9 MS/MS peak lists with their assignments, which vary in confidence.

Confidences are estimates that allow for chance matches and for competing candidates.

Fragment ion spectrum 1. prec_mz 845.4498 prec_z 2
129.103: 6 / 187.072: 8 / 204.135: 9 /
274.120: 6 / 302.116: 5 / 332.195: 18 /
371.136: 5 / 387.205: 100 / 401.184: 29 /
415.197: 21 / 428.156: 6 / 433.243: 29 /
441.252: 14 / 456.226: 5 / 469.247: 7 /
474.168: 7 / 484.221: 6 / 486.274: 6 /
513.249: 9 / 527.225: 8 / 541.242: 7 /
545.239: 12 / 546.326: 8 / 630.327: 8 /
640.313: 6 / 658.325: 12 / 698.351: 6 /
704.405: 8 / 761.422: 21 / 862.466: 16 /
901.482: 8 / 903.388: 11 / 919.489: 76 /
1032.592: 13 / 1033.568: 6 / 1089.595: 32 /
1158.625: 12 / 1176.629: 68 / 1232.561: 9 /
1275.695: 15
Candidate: ID[-18.0106]GFVSGIGTGGTITGAGK
ID confidence: fairly confident, 85%
Identified fragments:
129.10  y1-H2O
204.14  y2
302.12  internal D[-18.0106]GF
332.20  y4
387.21  a4
401.18  internal D[-18.0106]GFV
415.20  b4
433.24  y5
546.33  y6
630.33  a7
640.31  b7-H2O
658.33  b7
761.42  y9
862.47  y10
901.48  y11-H2O
919.49  y11
1089.60  y13
1158.63  y14-H2O
1176.63  y14
1275.70  y15

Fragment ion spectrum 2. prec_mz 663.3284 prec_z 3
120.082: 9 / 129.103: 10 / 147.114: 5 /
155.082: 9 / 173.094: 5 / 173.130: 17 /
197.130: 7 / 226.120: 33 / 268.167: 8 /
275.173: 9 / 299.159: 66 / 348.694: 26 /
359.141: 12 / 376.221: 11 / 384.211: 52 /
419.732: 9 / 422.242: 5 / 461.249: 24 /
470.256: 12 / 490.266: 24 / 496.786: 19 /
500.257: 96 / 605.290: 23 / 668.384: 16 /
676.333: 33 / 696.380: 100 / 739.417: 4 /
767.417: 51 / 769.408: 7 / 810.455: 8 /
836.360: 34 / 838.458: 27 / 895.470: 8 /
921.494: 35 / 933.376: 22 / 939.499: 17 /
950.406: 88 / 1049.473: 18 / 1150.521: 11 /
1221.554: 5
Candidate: M[+15.9949]S[-18.0106]LGLPVAATVNC[+57.0215]ADNTGAK
ID confidence: fairly confident, 85%
Identified fragments:
129.10  y1-H2O
147.11  y1
155.08  internal AT-H2O
173.09  internal AT
197.13  internal PV
268.17  internal GLP
275.17  y3
376.22  y4
490.27  y5
500.26  b5
605.29  y6
668.38  a7
676.33  y7
696.38  b7
739.42  a8
767.42  b8
810.46  a9
836.36  y8
838.46  b9
921.49  b10-H2O
933.38  y9-NH3
939.50  b10
950.41  y9
1049.47  y10
1150.52  y11
1221.55  y12

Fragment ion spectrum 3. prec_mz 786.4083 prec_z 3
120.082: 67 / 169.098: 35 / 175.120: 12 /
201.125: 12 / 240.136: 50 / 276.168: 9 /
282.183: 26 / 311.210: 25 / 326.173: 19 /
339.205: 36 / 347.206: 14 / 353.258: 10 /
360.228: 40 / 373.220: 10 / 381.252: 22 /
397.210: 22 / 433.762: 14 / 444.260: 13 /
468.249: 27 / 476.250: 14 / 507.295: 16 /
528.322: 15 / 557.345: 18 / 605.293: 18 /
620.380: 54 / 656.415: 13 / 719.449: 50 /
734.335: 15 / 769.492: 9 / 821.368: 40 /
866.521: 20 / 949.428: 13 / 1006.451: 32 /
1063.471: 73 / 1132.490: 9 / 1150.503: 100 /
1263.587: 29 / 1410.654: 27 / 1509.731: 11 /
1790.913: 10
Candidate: [+27.9949]-TVPAAVPAIVFLSGGQSEEEATR
ID confidence: leaning, 65%
Not ruled out: T[+27.9949]VPAAVPAIVFLSGGQSEEEATR (doubtful, 10%)
Too few site-determining ions to place the modification firmly.
Identified fragments, assuming the first:
120.08  imm. F
169.10  internal PA
175.12  y1
201.13  a2
240.14  internal PAA
276.17  y2
282.18  internal PAI
326.17  b3
339.21  internal VPAA
347.21  y3
360.23  internal IVF
381.25  internal VPAI
397.21  b4
468.25  b5
476.25  y4
507.30  internal PAAVPA
528.32  internal PAIVF
605.29  y5
734.34  y6
821.37  y7
949.43  y8
1006.45  y9
1063.47  y10
1132.49  y11-H2O
1150.50  y11
1263.59  y12
1410.65  y13
1509.73  y14
1790.91  y17

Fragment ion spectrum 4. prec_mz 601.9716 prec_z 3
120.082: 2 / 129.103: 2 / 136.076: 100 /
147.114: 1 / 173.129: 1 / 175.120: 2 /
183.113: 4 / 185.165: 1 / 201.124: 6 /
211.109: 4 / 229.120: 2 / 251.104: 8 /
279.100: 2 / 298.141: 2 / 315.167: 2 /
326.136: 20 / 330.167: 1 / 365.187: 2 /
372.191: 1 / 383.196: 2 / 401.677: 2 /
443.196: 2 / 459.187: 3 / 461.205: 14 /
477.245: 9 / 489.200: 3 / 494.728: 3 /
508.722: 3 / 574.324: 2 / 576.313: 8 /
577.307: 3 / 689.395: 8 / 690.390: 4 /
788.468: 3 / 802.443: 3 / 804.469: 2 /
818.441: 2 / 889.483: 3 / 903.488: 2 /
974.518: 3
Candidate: M[+15.9949]D[-18.0106]KNSIDDVVLVGGSTR
ID confidence: doubtful, 15%
Not ruled out: M[+15.9949]DKNSID[-18.0106]DVVLVGGSTR (doubtful, 15%); M[+15.9949]DKNS[-18.0106]IDDVVLVGGSTR (doubtful, 10%)
Too few site-determining ions to place the modification firmly.
Identified fragments, assuming the first:
175.12  y1
401.68  b7(2+)
459.19  b8(2+)
477.25  y5
508.72  b9(2+)
576.31  y6
689.40  y7
788.47  y8

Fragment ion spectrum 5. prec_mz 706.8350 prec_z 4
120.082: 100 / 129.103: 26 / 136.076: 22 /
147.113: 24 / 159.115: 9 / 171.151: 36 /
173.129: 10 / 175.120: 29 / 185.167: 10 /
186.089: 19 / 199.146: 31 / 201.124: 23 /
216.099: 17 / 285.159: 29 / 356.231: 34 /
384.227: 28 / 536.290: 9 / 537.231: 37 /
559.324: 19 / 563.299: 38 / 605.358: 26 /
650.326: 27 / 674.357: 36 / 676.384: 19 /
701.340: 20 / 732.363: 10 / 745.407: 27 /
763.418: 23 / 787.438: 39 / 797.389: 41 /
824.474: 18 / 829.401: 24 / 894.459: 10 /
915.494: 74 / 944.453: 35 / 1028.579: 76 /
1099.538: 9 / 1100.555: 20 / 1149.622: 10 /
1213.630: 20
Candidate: HTGPGILSMANAGANTN[+0.9840]GSQFFIC[+57.0215]TEK
ID confidence: tentative, 60%
Not ruled out: HTGPGILSMAN[+0.9840]AGANTNGSQFFIC[+57.0215]TEK (doubtful, 15%); HTGPGILSMANAGAN[+0.9840]TNGSQFFIC[+57.0215]TEK (doubtful, 10%)
Taxon: Arabidopsis thaliana
Identified fragments, assuming the first:
120.08  imm. F
129.10  y1-H2O
147.11  y1
536.29  internal QFFI
537.23  y4
563.30  b6
650.33  y5
676.38  b7
745.41  b8-H2O
763.42  b8
797.39  y6
894.46  b9
944.45  y7

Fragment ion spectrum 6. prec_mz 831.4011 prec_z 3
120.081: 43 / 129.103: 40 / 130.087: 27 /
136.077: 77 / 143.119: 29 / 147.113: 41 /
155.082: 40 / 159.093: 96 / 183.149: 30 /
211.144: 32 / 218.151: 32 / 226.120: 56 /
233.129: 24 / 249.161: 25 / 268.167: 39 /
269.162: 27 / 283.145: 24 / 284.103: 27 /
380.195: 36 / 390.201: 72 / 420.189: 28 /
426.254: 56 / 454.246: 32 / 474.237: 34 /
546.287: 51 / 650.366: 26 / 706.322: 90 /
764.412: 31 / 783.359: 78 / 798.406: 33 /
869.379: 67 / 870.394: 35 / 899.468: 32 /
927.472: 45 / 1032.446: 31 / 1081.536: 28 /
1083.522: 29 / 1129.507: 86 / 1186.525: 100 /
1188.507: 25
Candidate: PIGWPVGGYPGPQGPYYC[+57.0215]GVGADK
ID confidence: confident, 99%
Taxon: Arabidopsis thaliana
Identified fragments:
129.10  y1-H2O
130.09  y1-NH3
136.08  imm. Y
147.11  y1
155.08  internal PG
159.09  imm. W
183.15  a2
211.14  b2
226.12  internal PQ
268.17  b3
380.20  internal PGPQ
390.20  y4
426.25  a4
454.25  b4
474.24  internal PVGGY
546.29  y6
650.37  b6
706.32  y7
764.41  b8
783.36  y15(2+)
869.38  y8
927.47  b9
1032.45  y9
1081.54  b11
1129.51  y10
1186.53  y11

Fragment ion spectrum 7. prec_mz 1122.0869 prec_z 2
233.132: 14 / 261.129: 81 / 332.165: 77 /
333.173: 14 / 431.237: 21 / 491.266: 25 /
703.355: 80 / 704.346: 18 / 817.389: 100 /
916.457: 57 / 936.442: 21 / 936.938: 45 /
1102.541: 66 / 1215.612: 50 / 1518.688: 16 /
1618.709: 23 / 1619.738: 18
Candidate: M[+15.9949]LAVLEQNILWVNPDC[+71.0371]GLK
ID confidence: leaning, 70%
Identified fragments:
233.13  a2
261.13  b2
332.17  b3
431.24  b4
491.27  y4
703.36  y6
817.39  y7
916.46  y8
1102.54  y9
1215.61  y10

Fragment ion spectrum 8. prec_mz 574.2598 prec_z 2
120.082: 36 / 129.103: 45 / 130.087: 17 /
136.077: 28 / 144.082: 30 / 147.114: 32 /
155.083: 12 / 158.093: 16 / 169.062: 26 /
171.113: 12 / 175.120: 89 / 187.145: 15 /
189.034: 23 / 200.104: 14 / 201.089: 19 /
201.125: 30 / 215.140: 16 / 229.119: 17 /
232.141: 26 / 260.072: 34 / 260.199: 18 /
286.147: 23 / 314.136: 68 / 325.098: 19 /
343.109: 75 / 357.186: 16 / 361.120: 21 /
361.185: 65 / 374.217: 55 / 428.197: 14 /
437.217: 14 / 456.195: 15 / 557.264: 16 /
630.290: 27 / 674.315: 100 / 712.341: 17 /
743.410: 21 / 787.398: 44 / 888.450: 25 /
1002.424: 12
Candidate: [+27.9949]-C[+57.0215]ATITPDEGR
ID confidence: fairly confident, 90%
Identified fragments:
158.09  y1-NH3
175.12  y1
187.15  internal TI-CO
189.03  b1
215.14  internal TI
232.14  y2
260.07  b2
314.14  internal TPD
343.11  b3-H2O
361.12  b3
361.19  y3
456.20  b4-H2O
674.32  y6
787.40  y7
888.45  y8

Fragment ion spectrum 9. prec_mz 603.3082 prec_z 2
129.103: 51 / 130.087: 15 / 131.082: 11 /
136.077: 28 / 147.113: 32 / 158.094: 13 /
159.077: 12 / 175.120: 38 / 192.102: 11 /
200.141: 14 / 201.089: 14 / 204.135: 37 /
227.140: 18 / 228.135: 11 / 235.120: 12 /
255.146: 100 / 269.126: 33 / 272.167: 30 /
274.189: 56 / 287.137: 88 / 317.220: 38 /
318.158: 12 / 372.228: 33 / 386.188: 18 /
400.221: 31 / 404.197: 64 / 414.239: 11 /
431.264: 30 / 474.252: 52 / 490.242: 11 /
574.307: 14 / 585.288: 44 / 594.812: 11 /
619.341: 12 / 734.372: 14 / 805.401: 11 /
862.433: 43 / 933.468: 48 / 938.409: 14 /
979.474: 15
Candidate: none found

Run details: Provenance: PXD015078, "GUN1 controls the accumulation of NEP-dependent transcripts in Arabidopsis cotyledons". Derived from Arabidopsis thaliana. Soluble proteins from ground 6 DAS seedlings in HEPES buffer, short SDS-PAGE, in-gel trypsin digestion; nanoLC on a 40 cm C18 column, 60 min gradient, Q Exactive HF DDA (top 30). The protein sample was treated with trypsin for digestion.